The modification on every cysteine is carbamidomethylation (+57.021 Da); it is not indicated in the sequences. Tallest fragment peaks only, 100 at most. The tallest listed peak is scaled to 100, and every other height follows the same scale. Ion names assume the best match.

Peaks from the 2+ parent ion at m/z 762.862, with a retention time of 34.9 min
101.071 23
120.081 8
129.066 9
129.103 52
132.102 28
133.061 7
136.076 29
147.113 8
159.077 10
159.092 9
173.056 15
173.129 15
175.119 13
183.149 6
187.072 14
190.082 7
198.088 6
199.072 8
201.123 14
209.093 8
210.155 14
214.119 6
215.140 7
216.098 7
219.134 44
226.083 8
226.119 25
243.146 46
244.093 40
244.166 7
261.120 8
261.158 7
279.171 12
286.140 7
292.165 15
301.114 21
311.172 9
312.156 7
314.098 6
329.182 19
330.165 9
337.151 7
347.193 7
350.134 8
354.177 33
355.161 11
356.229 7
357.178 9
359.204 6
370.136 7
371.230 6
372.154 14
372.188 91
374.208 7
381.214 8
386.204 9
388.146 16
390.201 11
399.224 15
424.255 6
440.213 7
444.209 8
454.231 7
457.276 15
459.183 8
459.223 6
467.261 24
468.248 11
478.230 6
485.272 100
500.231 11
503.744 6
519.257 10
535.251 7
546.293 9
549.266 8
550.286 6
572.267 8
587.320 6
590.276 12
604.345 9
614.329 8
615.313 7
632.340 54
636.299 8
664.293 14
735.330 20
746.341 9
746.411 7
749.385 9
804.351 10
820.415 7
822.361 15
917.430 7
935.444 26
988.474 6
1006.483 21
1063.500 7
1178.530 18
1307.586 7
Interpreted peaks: 132.102: y(1) | 219.134: y(2) | 347.193: y(3) | 590.276: y(6) | 187.072: b(2) | 350.134: b(3) | 478.230: b(4) | 535.251: b(5) | 664.293: b(6) | 735.330: b(7) | 822.361: b(8) | 935.444: b(9) | 1006.483: b(10) | 503.744: b(10)++ | 1063.500: b(11) | 1178.530: b(12) | 201.123: y(2)-H2O | 329.182: y(3)-H2O | 330.165: y(3)-NH3 | 444.209: y(4)-H2O | 572.267: y(6)-H2O | 804.351: b(8)-H2O | 917.430: b(9)-H2O | 459.223: b(9)-H2O++ | 988.474: b(10)-H2O | 159.077: a(2) | 636.299: a(6) | 244.093: internal-AGD | 301.114: internal-GDQ | 357.178: internal-LAGD | 372.154: internal-AGDQ | 386.204: internal-KGEA | 388.146: internal-GDQS | 101.071: immonium Q | 136.076: immonium Y
Peptide: GEYKGEASLAGDQSL
Estimated confidence: 99%
Modifications: none
Formula: C64H101N17O26
Theoretical neutral mass: 1523.7104 Da
Matched intensity: 36%
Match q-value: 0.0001
Protein: Fructose-bisphosphate aldolase (LOC116288771, A0A6P8H7K2)
Protein positions: 338-352
Neutral mass: 1523.709 Da
Specificity: one end was not made by the enzyme

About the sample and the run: The sample under study is from Actinia fragacea. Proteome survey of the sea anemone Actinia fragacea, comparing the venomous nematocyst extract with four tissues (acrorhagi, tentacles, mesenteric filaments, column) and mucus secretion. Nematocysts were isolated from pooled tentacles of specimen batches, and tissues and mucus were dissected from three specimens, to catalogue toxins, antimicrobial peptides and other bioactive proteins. Sample details: extract: SDT buffer protein extract, trypsin digest. The digest was prepared with trypsin. The mass spectrometer used was Q Exactive HF, with HCD as the fragmentation method.